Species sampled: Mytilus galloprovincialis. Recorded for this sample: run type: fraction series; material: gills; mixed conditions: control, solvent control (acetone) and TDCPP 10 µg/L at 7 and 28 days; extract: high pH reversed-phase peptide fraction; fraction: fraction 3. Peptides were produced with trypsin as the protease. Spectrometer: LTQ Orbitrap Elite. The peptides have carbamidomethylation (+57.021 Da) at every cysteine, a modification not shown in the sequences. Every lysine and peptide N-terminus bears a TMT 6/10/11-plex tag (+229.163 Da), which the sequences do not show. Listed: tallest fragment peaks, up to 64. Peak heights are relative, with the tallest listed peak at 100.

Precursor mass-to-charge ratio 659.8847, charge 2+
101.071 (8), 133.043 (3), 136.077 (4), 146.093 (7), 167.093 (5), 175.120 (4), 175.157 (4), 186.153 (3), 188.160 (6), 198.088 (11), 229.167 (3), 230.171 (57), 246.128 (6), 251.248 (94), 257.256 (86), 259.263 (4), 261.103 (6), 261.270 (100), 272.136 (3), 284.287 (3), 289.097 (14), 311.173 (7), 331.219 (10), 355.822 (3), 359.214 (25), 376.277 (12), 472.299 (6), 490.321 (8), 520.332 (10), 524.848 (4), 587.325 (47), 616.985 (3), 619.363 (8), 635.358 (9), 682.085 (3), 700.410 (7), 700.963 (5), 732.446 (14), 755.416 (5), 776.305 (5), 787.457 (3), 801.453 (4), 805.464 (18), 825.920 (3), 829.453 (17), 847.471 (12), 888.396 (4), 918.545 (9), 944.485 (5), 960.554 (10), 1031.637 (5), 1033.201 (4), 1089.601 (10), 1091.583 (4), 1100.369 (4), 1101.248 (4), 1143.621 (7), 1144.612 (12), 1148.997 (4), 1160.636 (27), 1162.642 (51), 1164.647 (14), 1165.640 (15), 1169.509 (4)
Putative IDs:
* EIDLENK, fairly confident, 90%
* ELDLENK, doubtful, 10%
The I/L forms fit the peaks equally well.
Modifications: only the fixed ones | Elemental formula: C52[13C]8H101N11[15N]2O19 | Monoisotopic mass: 1317.7546 Da | Explained intensity: 27% | Bond coverage: 6 of 6 | Precursor neutral mass: 1317.755 Da | Order not shown by the fragments: none
Assignments under the best match: {"whole tag": 230.171, "b3+": 587.325, "b1+": 359.214, "b5+": 829.453, "y4+": 732.446, "y5+": 847.471, "y1+": 376.277, "a1+": 331.219, "y6+": 960.554, "y2+": 490.321, "y3+": 619.363, "b4+": 700.410, "b2+": 472.299, "a5+": 801.453}